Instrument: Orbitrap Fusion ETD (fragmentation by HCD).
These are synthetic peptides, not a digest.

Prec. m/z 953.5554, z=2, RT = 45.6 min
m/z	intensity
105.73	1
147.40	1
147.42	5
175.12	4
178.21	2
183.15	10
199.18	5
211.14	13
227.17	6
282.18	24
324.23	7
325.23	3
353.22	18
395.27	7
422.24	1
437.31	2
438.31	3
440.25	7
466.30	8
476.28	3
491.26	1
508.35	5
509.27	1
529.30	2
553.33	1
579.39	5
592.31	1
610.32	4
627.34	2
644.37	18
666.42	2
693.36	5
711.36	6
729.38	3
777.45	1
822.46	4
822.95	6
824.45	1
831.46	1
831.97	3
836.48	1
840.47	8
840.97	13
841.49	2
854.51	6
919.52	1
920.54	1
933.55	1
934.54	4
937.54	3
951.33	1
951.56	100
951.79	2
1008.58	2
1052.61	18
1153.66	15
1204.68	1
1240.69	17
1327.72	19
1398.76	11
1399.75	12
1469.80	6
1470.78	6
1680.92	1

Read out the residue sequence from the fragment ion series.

The neutral mass is 1905.096 Da for the 2+ precursor at m/z 953.5554.

Stepping through the y ions from the C-terminus, beginning from water plus a proton (19.018):
y1 175.12: +156.10 = R
y ion 644.37: +469.25 = a gap, left open
y ion 951.56: +307.19 = a gap, left open
y ion 1153.66: +202.10 = a mass that would fit T + T
y ion 1240.69: +87.03 = S
y ion 1327.72: +87.03 = S
y ion 1398.76: +71.04 = A
y ion 1469.80: +71.04 = A
Mass difference, last y ion to MH+: 436.30 = a gap, left open

b ladder, read from the N-terminal end, beginning with a proton (1.007):
b2 227.17: +226.16 = a mass that would fit L/I + L/I
b3 324.23: +97.06 = P
b4 437.31: +113.08 = L/I
b5 508.35: +71.04 = A
b6 579.39: +71.04 = A
b7 666.42: +87.03 = S
b9 854.51: +188.09 = a gap (could be S + T, in either order)
b11 1052.61: +198.10 = a gap (could be P + T, in either order)

From b 854.51, y 1153.66 and the neutral mass: 101.06 = T
From b 854.51, y 951.56 and the neutral mass: 101.04 = T
From b 1052.61, y 951.56 and the neutral mass: 97.06 = P
From b 1052.61, y 644.37 and the neutral mass: 210.13 = a gap (could be L/I + P, in either order)

Putting the steps together: [gap 226.16]PLAASSTTP[gap 210.13][gap 469.25]R. This is not a full sequence. Leu and Ile weigh the same, so both are written L.

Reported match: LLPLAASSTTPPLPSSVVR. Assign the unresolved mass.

- LL: calculated 226.168, observed 226.16
- PL: calculated 210.137, observed 210.13
- PSSVV: calculated 469.254, observed 469.25
The peptide's calculated mass is 1905.094 Da.

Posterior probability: 99%
Identified fragments: y(9)+ (951.56) | int PLA (282.18) | y(13)+ (1327.72) | b(11)+ (1052.61) | int PLAA (353.22) | y(6)+ (644.37) | y(12)+ (1240.69) | y(11)+ (1153.66) | y(17)++ iso1 (840.97) | int LP (211.14) | y(14)+ iso1 (1399.75) | y(14)+ (1398.76) | int LP-CO (183.15) | y(17)++ (840.47) | b(3)+ (324.23) | int LPLA (395.27) | int PLAAS (440.25) | b(2)+ (227.17) | b(9)+ (854.51) | y(15)+ iso1 (1470.78) | y(15)+ (1469.80) | b(6)+ (579.39) | a(2)+ (199.18) | b(5)+ (508.35) | y(9)-NH3+ (934.54) | y(1)+ (175.12) | b(10)-H2O+ (937.54) | b(3)+ iso1 (325.23) | y(9)++ (476.28) | b(4)+ (437.31) | y(6)-NH3+ (627.34) | b(7)+ (666.42) | b(9)-H2O+ (836.48) | y(17)-H2O++ (831.46) | y(9)-H2O+ (933.55)